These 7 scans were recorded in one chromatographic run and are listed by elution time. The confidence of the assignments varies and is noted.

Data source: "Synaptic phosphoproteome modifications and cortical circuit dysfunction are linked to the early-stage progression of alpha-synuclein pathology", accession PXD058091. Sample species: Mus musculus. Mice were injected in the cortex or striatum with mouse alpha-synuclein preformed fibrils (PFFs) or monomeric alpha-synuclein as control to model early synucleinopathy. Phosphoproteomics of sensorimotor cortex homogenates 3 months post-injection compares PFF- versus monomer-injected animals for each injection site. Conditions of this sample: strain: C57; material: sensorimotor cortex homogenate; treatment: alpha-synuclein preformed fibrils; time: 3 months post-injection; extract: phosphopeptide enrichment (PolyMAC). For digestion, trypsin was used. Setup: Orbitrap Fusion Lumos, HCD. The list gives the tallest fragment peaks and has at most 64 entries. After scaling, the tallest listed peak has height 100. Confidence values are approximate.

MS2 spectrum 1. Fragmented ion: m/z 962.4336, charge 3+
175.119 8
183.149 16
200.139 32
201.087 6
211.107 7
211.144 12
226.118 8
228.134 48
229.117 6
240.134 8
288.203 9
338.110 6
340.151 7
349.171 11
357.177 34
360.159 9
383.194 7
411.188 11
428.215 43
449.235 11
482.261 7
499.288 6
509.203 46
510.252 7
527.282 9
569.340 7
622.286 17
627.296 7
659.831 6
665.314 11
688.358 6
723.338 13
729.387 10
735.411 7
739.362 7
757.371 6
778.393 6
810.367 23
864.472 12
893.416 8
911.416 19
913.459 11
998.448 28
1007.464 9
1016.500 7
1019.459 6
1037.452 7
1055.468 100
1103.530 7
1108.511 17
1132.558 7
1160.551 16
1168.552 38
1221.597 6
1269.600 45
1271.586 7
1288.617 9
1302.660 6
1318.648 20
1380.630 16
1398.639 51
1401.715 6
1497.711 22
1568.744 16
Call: VGT[Phospho]PTDIHS[Phospho]EKELPITNDITDSSQK, 60%; or VGT[Phospho]PT[Phospho]DIHSEKELPITNDITDSSQK, 25%; or something unlisted, 15%
The peaks do not settle the modification site.
Interpreted peaks (first sequence):
175.119 8 ?
183.149 16 ?
200.139 32 ?
201.087 6 ?
211.107 7 ?
211.144 12 ?
226.118 8 ?
228.134 48 ?
229.117 6 ?
240.134 8 b3-H3PO4+
288.203 9 ?
338.110 6 b3+
340.151 7 ?
349.171 11 ?
357.177 34 ?
360.159 9 ?
383.194 7 ?
411.188 11 ?
428.215 43 ?
449.235 11 y4+
482.261 7 ?
499.288 6 ?
509.203 46 ?
510.252 7 ?
527.282 9 ?
569.340 7 ?
622.286 17 ?
627.296 7 ?
659.831 6 y12++
665.314 11 y6+
688.358 6 ?
723.338 13 ?
729.387 10 ?
735.411 7 ?
739.362 7 ?
757.371 6 ?
778.393 6 y7+
810.367 23 ?
864.472 12 ?
893.416 8 y8+
911.416 19 ?
913.459 11 ?
998.448 28 ?
1007.464 9 y9+
1016.500 7 ?
1019.459 6 ?
1037.452 7 ?
1055.468 100 ?
1103.530 7 ?
1108.511 17 y10+
1132.558 7 ?
1160.551 16 ?
1168.552 38 ?
1221.597 6 y11+
1269.600 45 ?
1271.586 7 ?
1288.617 9 ?
1302.660 6 ?
1318.648 20 y12+
1380.630 16 ?
1398.639 51 ?
1401.715 6 ?
1497.711 22 ?
1568.744 16 ?
Probably co-isolated: NLEAVETLGSTSTIC[Carbamidomethyl]SDK, charge 2, m/z 962.96; its peaks: b2+ 228.134, y3+ 349.171, b3+ 357.177, b4+ 428.215, y4+ 509.203, b5+ 527.282, y5+ 622.286, y6+ 723.338, b7+ 757.371, y7+ 810.367, y8+ 911.416, y9+ 998.448, y10+ 1055.468, y11+ 1168.552, y12+ 1269.600, y13+ 1398.639, y14+ 1497.711, y15+ 1568.744

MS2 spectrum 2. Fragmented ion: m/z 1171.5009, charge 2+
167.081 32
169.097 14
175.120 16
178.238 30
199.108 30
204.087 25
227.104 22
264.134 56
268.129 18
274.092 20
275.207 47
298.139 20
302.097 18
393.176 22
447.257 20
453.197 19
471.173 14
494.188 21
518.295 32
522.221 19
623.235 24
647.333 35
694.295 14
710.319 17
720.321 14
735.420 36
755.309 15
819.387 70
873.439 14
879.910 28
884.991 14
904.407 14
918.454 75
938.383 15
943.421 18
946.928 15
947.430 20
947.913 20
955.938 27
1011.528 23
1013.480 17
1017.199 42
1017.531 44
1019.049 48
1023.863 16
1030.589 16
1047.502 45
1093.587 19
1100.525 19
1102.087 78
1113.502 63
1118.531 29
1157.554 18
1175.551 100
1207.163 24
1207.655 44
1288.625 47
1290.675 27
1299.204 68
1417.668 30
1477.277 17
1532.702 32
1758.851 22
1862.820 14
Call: DSLT[Phospho]SPEDELGAEVGDEAGDKK, 40%; or DS[Phospho]LTSPEDELGAEVGDEAGDKK, 30%; or DSLTS[Phospho]PEDELGAEVGDEAGDKK, 30%
The peaks do not settle the modification site.
Interpreted peaks (first sequence):
167.081 32 ?
169.097 14 ?
175.120 16 ?
178.238 30 ?
199.108 30 ?
204.087 25 ?
227.104 22 ?
264.134 56 ?
268.129 18 ?
274.092 20 ?
275.207 47 y2+
298.139 20 b3-H2O+
302.097 18 internal GDE
393.176 22 ?
447.257 20 y4+
453.197 19 ?
471.173 14 internal PEDE
494.188 21 ?
518.295 32 y5+
522.221 19 ?
623.235 24 ?
647.333 35 y6+
694.295 14 ?
710.319 17 ?
720.321 14 ?
735.420 36 ?
755.309 15 ?
819.387 70 y8+
873.439 14 ?
879.910 28 y17++
884.991 14 ?
904.407 14 ?
918.454 75 y9+
938.383 15 ?
943.421 18 ?
946.928 15 ?
947.430 20 ?
947.913 20 ?
955.938 27 ?
1011.528 23 ?
1013.480 17 ?
1017.199 42 ?
1017.531 44 ?
1019.049 48 ?
1023.863 16 ?
1030.589 16 ?
1047.502 45 y10+
1093.587 19 ?
1100.525 19 y11-H2O+
1102.087 78 ?
1113.502 63 ?
1118.531 29 y11+
1157.554 18 y12-H2O+
1175.551 100 y12+
1207.163 24 ?
1207.655 44 ?
1288.625 47 y13+
1290.675 27 ?
1299.204 68 ?
1417.668 30 y14+
1477.277 17 ?
1532.702 32 y15+
1758.851 22 ?
1862.820 14 ?

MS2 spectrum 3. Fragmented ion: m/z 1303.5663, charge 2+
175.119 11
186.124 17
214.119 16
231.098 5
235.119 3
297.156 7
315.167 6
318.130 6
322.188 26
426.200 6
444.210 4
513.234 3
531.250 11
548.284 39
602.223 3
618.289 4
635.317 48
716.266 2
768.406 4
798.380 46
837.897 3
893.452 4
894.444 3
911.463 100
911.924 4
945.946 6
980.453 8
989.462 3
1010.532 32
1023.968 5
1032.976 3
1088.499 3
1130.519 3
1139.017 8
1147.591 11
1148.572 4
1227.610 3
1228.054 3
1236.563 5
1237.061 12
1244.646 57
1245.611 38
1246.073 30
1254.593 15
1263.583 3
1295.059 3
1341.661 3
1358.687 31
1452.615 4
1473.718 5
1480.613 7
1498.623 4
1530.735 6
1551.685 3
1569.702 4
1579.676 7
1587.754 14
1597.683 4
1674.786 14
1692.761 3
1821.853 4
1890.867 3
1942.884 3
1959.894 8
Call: NVTESSS[Phospho]FSGGDNPHVLYSPEFR, 90%; or NVTESS[Phospho]SFSGGDNPHVLYSPEFR, 10%
The peaks do not settle the modification site.
Interpreted peaks (first sequence):
175.119 11 y1+
186.124 17 a2+
214.119 16 b2+
231.098 5 internal TE
235.119 3 internal PH
297.156 7 b3-H2O+
315.167 6 b3+
318.130 6 internal TES
322.188 26 y2+
426.200 6 b4-H2O+
444.210 4 b4+
513.234 3 b5-H2O+
531.250 11 ?
548.284 39 y4+
602.223 3 ?
618.289 4 y5-NH3+
635.317 48 y5+
716.266 2 ?
768.406 4 ?
798.380 46 y6+
837.897 3 y15++
893.452 4 y7-H2O+
894.444 3 y7-NH3+
911.463 100 y7+
911.924 4 ?
945.946 6 y17-H3PO4++
980.453 8 ?
989.462 3 y18-H3PO4++
1010.532 32 y8+
1023.968 5 ?
1032.976 3 y19-H3PO4++
1088.499 3 ?
1130.519 3 ?
1139.017 8 ?
1147.591 11 y9+
1148.572 4 ?
1227.610 3 y10-NH3+
1228.054 3 ?
1236.563 5 ?
1237.061 12 ?
1244.646 57 y10+
1245.611 38 ?
1246.073 30 ?
1254.593 15 ?
1263.583 3 ?
1295.059 3 precursor-NH3++
1341.661 3 y11-NH3+
1358.687 31 y11+
1452.615 4 ?
1473.718 5 y12+
1480.613 7 ?
1498.623 4 b15-H3PO4+
1530.735 6 y13+
1551.685 3 ?
1569.702 4 ?
1579.676 7 ?
1587.754 14 y14+
1597.683 4 b16-H3PO4+
1674.786 14 y15+
1692.761 3 ?
1821.853 4 y16+
1890.867 3 y17-H3PO4+
1942.884 3 ?
1959.894 8 ?

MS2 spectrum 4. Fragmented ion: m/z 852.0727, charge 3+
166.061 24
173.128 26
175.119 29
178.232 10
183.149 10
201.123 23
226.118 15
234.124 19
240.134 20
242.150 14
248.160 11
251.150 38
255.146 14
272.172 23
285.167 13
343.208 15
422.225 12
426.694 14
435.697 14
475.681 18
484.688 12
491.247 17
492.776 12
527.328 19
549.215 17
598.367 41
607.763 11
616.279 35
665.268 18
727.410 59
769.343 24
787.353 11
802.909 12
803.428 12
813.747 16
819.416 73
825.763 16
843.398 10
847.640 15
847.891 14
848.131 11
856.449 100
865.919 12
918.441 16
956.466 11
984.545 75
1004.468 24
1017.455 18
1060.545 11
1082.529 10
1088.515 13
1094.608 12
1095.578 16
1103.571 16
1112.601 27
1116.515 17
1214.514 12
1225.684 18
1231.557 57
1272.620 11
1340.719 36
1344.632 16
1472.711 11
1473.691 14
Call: RQHS[Phospho]YDTFVDLQKEEAALAPR, 55%; or RQHSYDT[Phospho]FVDLQKEEAALAPR, 45%
The peaks do not settle the modification site.
Interpreted peaks (first sequence):
166.061 24 ?
173.128 26 ?
175.119 29 y1+
178.232 10 ?
183.149 10 ?
201.123 23 ?
226.118 15 ?
234.124 19 ?
240.134 20 ?
242.150 14 internal LQ
248.160 11 ?
251.150 38 ?
255.146 14 y2-NH3+
272.172 23 y2+
285.167 13 b2+
343.208 15 y3+
422.225 12 b3+
426.694 14 ?
435.697 14 b7-H3PO4++
475.681 18 b7-H2O++
484.688 12 b7++
491.247 17 b4-H3PO4+
492.776 12 y9++
527.328 19 y5+
549.215 17 b8-H2O++
598.367 41 y6+
607.763 11 ?
616.279 35 b10-H3PO4++
665.268 18 b10++
727.410 59 y7+
769.343 24 b6-H3PO4+
787.353 11 ?
802.909 12 ?
803.428 12 ?
813.747 16 ?
819.416 73 precursor-H3PO4+++
825.763 16 ?
843.398 10 ?
847.640 15 ?
847.891 14 ?
848.131 11 ?
856.449 100 y8+
865.919 12 ?
918.441 16 ?
956.466 11 ?
984.545 75 y9+
1004.468 24 ?
1017.455 18 b8-H3PO4+
1060.545 11 ?
1082.529 10 ?
1088.515 13 ?
1094.608 12 y10-H2O+
1095.578 16 y10-NH3+
1103.571 16 ?
1112.601 27 y10+
1116.515 17 b9-H3PO4+
1214.514 12 b9+
1225.684 18 y11+
1231.557 57 b10-H3PO4+
1272.620 11 ?
1340.719 36 y12+
1344.632 16 b11-H3PO4+
1472.711 11 b12-H3PO4+
1473.691 14 ?

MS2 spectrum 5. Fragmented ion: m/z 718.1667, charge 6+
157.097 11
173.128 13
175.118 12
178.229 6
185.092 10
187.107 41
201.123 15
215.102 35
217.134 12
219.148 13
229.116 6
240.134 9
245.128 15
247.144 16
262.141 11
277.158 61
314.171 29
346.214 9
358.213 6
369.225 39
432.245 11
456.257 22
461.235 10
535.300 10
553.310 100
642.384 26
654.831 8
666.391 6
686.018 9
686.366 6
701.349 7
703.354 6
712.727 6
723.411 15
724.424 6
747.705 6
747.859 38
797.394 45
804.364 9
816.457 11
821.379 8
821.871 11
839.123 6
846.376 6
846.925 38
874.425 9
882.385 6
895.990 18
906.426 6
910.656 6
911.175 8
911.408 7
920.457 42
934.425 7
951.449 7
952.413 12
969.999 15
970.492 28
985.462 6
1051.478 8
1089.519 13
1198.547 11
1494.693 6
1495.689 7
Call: GSLDSDNDDEKDPQHSSNATHHADKIPFLES[Phospho]LGLPSPPR, 40%; or something unlisted, 60%
Interpreted peaks:
157.097 11 ?
173.128 13 ?
175.118 12 y1+
178.229 6 ?
185.092 10 ?
187.107 41 ?
201.123 15 ?
215.102 35 ?
217.134 12 ?
219.148 13 ?
229.116 6 ?
240.134 9 b3-H2O+
245.128 15 ?
247.144 16 ?
262.141 11 ?
277.158 61 y5++
314.171 29 ?
346.214 9 ?
358.213 6 internal IPF
369.225 39 y3+
432.245 11 ?
456.257 22 y4+
461.235 10 ?
535.300 10 y5-H2O+
553.310 100 y5+
642.384 26 ?
654.831 8 ?
666.391 6 y6+
686.018 9 ?
686.366 6 ?
701.349 7 ?
703.354 6 ?
712.727 6 ?
723.411 15 y7+
724.424 6 ?
747.705 6 ?
747.859 38 ?
797.394 45 ?
804.364 9 ?
816.457 11 ?
821.379 8 ?
821.871 11 ?
839.123 6 ?
846.376 6 ?
846.925 38 ?
874.425 9 ?
882.385 6 ?
895.990 18 ?
906.426 6 ?
910.656 6 ?
911.175 8 ?
911.408 7 ?
920.457 42 ?
934.425 7 ?
951.449 7 ?
952.413 12 ?
969.999 15 ?
970.492 28 ?
985.462 6 ?
1051.478 8 ?
1089.519 13 ?
1198.547 11 ?
1494.693 6 ?
1495.689 7 ?

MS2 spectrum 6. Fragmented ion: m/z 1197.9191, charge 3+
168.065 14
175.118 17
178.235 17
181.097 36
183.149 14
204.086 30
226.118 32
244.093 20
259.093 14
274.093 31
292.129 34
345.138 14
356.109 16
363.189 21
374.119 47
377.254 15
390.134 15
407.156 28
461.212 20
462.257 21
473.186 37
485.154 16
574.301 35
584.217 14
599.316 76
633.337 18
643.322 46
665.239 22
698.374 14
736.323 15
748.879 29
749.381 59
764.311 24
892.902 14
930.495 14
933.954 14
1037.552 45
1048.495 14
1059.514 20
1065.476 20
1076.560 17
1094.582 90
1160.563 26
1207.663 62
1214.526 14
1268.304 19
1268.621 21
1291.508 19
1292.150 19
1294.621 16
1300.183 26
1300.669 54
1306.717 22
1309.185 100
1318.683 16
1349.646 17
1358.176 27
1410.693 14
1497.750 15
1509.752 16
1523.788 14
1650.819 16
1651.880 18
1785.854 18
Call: YQDEEVLPPEHIS[Phospho]PQVTNEVLGPELVHVSEK, 50%; or YQDEEVLPPEHISPQVT[Phospho]NEVLGPELVHVSEK, 40%
The peaks do not settle the modification site.
Interpreted peaks (first sequence):
168.065 14 ?
175.118 17 ?
178.235 17 ?
181.097 36 ?
183.149 14 ?
204.086 30 ?
226.118 32 ?
244.093 20 ?
259.093 14 ?
274.093 31 ?
292.129 34 b2+
345.138 14 internal TNE
356.109 16 internal DEE-H2O
363.189 21 y3+
374.119 47 internal DEE
377.254 15 ?
390.134 15 b3-NH3+
407.156 28 b3+
461.212 20 internal PPEH
462.257 21 y4+
473.186 37 internal DEEV
485.154 16 ?
574.301 35 internal PPEHI
584.217 14 ?
599.316 76 y5+
633.337 18 ?
643.322 46 ?
665.239 22 b5+
698.374 14 y6+
736.323 15 ?
748.879 29 ?
749.381 59 ?
764.311 24 b6+
892.902 14 ?
930.495 14 y17-H2O++
933.954 14 ?
1037.552 45 y9+
1048.495 14 ?
1059.514 20 ?
1065.476 20 ?
1076.560 17 y10-H2O+
1094.582 90 y10+
1160.563 26 ?
1207.663 62 y11+
1214.526 14 ?
1268.304 19 ?
1268.621 21 ?
1291.508 19 ?
1292.150 19 ?
1294.621 16 ?
1300.183 26 ?
1300.669 54 ?
1306.717 22 y12+
1309.185 100 y24-H3PO4++
1318.683 16 ?
1349.646 17 y24-NH3++
1358.176 27 y24++
1410.693 14 ?
1497.750 15 ?
1509.752 16 ?
1523.788 14 ?
1650.819 16 y29++
1651.880 18 ?
1785.854 18 ?

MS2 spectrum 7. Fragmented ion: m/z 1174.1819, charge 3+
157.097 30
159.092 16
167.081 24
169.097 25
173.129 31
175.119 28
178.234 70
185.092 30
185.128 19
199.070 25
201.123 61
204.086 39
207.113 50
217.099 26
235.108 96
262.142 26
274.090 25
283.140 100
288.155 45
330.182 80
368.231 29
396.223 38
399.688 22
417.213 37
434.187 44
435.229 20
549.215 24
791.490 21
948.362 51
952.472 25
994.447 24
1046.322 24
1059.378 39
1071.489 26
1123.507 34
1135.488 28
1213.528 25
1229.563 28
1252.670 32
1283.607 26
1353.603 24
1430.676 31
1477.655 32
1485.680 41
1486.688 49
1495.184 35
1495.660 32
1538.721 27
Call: FSISPANIASFSLTHLTDSDIEQGGSS[Phospho]EDGDKD, 35%; or FSISPANIASFSLTHLTDSDIEQGGS[Phospho]SEDGDKD, 25%; or something unlisted, 40%
The peaks do not settle the modification site.
Interpreted peaks (first sequence):
157.097 30 ?
159.092 16 ?
167.081 24 ?
169.097 25 ?
173.129 31 ?
175.119 28 ?
178.234 70 ?
185.092 30 ?
185.128 19 ?
199.070 25 ?
201.123 61 ?
204.086 39 ?
207.113 50 a2+
217.099 26 b2-H2O+
235.108 96 b2+
262.142 26 y2+
274.090 25 ?
283.140 100 internal PAN
288.155 45 internal SIS
330.182 80 b3-H2O+
368.231 29 ?
396.223 38 internal PANI
399.688 22 ?
417.213 37 b4-H2O+
434.187 44 y4+
435.229 20 b4+
549.215 24 y5+
791.490 21 ?
948.362 51 y10-H3PO4+
952.472 25 ?
994.447 24 ?
1046.322 24 y10+
1059.378 39 ?
1071.489 26 ?
1123.507 34 ?
1135.488 28 ?
1213.528 25 ?
1229.563 28 ?
1252.670 32 ?
1283.607 26 ?
1353.603 24 y26-H3PO4++
1430.676 31 ?
1477.655 32 b28-H2O++
1485.680 41 ?
1486.688 49 b28++
1495.184 35 b29-H3PO4++
1495.660 32 ?
1538.721 27 ?